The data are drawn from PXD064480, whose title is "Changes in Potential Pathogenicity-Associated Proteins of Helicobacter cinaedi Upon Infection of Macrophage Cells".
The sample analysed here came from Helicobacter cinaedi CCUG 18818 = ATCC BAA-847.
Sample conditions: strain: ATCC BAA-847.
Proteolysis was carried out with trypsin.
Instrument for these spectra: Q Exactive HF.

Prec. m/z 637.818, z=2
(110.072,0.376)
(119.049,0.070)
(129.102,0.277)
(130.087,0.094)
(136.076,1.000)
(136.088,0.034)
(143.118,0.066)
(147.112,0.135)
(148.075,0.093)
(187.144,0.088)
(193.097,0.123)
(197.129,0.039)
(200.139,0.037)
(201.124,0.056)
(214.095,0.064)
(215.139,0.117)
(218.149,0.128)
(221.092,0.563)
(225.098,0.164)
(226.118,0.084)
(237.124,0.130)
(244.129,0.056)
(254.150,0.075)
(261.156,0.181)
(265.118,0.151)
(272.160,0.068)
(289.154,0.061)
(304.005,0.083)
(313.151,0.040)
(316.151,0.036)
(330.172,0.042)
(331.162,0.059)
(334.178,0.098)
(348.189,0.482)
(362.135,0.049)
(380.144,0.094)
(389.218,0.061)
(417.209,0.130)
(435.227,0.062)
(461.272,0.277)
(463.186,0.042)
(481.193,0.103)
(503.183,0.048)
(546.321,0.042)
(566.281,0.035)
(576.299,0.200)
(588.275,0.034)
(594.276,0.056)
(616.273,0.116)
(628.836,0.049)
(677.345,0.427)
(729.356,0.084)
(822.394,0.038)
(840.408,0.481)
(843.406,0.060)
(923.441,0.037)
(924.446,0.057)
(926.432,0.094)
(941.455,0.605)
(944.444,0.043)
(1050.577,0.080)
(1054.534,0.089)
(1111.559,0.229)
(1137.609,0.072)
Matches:
1) YGLTYTDISNK (high, 99%)
Mods: none; Molecular formula: C57H87N13O20; Monoisotopic mass: 1273.6190 Da; Intensity explained: 75%; Bond coverage: 10 of 10; From protein: Acriflavine resistance protein (HCBAA847_0630, A0AAI8QGE3); Order not shown by the fragments: none
Fragment matches:
147.112 → y(1) +K
261.156 → y(2) +N
348.189 → y(3) +S
461.272 → y(4) +I
576.299 → y(5) +D
677.345 → y(6) +T
840.408 → y(7) +Y
941.455 → y(8) +T
1054.534 → y(9) +L
1111.559 → y(10) +G
221.092 → b(2) +YG
334.178 → b(3) +L
435.227 → b(4) +T
129.102 → y(1)-H2O
130.087 → y(1)-NH3
244.129 → y(2)-NH3
330.172 → y(3)-H2O
331.162 → y(3)-NH3
822.394 → y(7)-H2O
923.441 → y(8)-H2O
417.209 → b(4)-H2O
193.097 → a(2)
187.144 → int(LT-CO)
197.129 → int(LT-H2O)
201.124 → int(IS)
215.139 → int(LT)
237.124 → int(TY-CO)
254.150 → int(GLT-H2O)
265.118 → int(TY)
272.160 → int(GLT)
316.151 → int(DIS)
362.135 → int(YTD-H2O)
380.144 → int(YTD)
481.193 → int(TYTD)
136.076 → immonium Y
Another precursor seems to contribute: HSYDIINTIAK, charge 2, m/z 637.84; its peaks: y(2) 218.149, b(2) 225.098, y(5) 546.321, b(5) 616.273, b(6) 729.356, b(8) 944.444, y(9) 1050.577, y(10) 1137.609